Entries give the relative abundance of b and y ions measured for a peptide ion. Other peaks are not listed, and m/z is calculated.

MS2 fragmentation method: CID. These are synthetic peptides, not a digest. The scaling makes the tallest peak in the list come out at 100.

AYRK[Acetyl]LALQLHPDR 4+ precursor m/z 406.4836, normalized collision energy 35
175.12	14	y1
194.10	14	y3^2
213.12	1	y5^3
225.47	3	b5^3
249.15	1	b6^3
262.63	6	y4^2
281.16	16	b4^2
290.15	4	y2
293.50	5	y7^3
317.18	2	y8^3
319.17	5	y5^2
329.53	1	b8^3
337.70	14	b5^2
354.87	3	y9^3
373.22	34	b6^2
383.20	5	y6^2
387.20	100	y3
391.21	2	b3
412.91	5	b10^3
429.76	12	b7^2
439.75	37	y7^2
475.26	24	y8^2
483.61	12	b12^3
493.79	37	b8^2
517.96	2	y12^3
524.26	14	y4
531.81	5	y9^2
550.33	5	b9^2
561.31	6	b4
616.86	1	y10^2
618.86	3	b10^2
637.34	9	y5
674.40	5	b5
694.91	2	y11^2
745.44	11	b6
765.40	1	y6
858.52	8	b7
986.58	5	b8
1099.66	3	b9

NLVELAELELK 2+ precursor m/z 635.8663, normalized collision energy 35
228.13	22	b2
260.20	18	y2
327.20	45	b3
389.24	23	y3
408.25	3	y7^2
456.25	15	b4
502.32	14	y4
522.30	11	y9^2
569.33	23	b5
578.84	3	y10^2
631.37	1	y5
702.40	37	y6
769.41	10	b7
815.49	29	y7
882.49	19	b8
944.53	100	y8
1011.54	29	b9
1043.60	89	y9
1124.62	15	b10

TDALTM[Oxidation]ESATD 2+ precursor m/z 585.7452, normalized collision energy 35
217.08	20	b2
235.09	47	y2
288.12	27	b3
306.13	13	y3
393.16	27	y4
401.20	43	b4
502.25	47	b5
522.20	77	y5
649.29	60	b6
669.24	63	y6
770.29	73	y7
778.33	83	b7
865.36	43	b8
883.37	13	y8
936.40	100	b9
954.41	7	y9
1037.45	43	b10

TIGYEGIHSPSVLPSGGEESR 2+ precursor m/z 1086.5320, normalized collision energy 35
391.19	2	y3
621.29	1	b6
634.28	3	y6
719.85	3	y14^2
721.31	2	y7
734.37	2	b7
804.90	6	y16^2
818.36	68	y8
826.92	1	b17^2
869.42	3	y17^2
871.43	23	b8
931.45	29	y9
950.96	3	y18^2
958.46	43	b9
979.47	21	y19^2
1030.52	5	y10
1036.01	1	y20^2
1055.52	3	b10
1117.55	5	y11
1142.55	2	b11
1214.60	100	y12
1241.62	19	b12
1301.63	66	y13
1354.70	48	b13
1438.69	55	y14
1538.78	2	b15
1551.78	3	y15
1608.80	10	y16
1737.84	2	y17
1781.87	3	b18
1910.91	5	b19
1997.95	1	b20

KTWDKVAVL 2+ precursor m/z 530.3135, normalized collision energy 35
230.15	4	b2
231.17	8	y2
302.21	2	y3
379.71	4	b6^2
401.28	3	y4
415.23	7	b7^2
416.23	6	b3
464.77	100	b8^2
466.27	3	y8^2
644.40	5	y6
659.35	5	b5
758.42	14	b6
829.46	14	b7
830.48	22	y7
928.53	4	b8
931.52	34	y8

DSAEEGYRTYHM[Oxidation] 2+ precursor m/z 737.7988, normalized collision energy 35
303.11	12	y2
403.15	5	b4
466.18	5	y3
472.21	5	y7^2
505.21	7	b9^2
532.19	5	b5
536.73	10	y8^2
567.22	10	y4
589.21	2	b6
601.25	14	y9^2
636.77	19	y10^2
655.28	100	b11^2
680.29	62	y11^2
723.32	24	y5
752.27	2	b7
886.39	10	y6
908.37	14	b8
943.41	45	y7
1009.42	17	b9
1072.45	21	y8
1172.49	71	b10
1201.49	7	y9
1309.54	21	b11